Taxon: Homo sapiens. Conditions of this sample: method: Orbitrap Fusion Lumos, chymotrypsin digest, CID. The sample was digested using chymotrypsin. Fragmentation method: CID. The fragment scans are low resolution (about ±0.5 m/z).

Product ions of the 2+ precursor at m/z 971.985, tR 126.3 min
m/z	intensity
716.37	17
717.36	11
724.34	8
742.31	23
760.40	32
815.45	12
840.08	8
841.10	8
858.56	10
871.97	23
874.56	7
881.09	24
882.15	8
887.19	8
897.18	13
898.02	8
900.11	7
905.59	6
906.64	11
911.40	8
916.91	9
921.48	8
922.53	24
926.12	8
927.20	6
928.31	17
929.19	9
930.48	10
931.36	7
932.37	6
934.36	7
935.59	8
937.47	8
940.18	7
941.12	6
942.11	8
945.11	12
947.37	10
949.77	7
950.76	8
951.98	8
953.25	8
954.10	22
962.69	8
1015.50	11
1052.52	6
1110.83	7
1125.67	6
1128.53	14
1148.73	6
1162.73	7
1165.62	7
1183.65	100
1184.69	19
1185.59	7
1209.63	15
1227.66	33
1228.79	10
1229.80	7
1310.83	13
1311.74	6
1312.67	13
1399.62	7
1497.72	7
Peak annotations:
| m/z | ion |
|---|---|
| 716.37 | y7 |
| 742.31 | b7-H2O |
| 760.40 | b7 |
| 815.45 | y8 |
| 1015.50 | b10 |
| 1128.53 | b11 |
| 1165.62 | y12-H2O |
| 1183.65 | y12 |
| 1184.69 | y12 13C |
| 1209.63 | b12-H2O |
| 1227.66 | b12 |
| 1228.79 | b12 13C |
| 1312.67 | y13 |
| 1399.62 | y14 |
| 1497.72 | b15 |
Match: SVVEESEPGTLVGNVAQDL
ID confidence: 0.90
Lower-ranked matches: n/a
Mods: none
Theoretical neutral mass: 1941.9531 Da
Share of listed intensity explained: 41%
Cleavages seen: 7 of 18
Protein: Protocadherin gamma-C5 (PCDHGC5, Q9Y5F6)
Protein's organism: Homo sapiens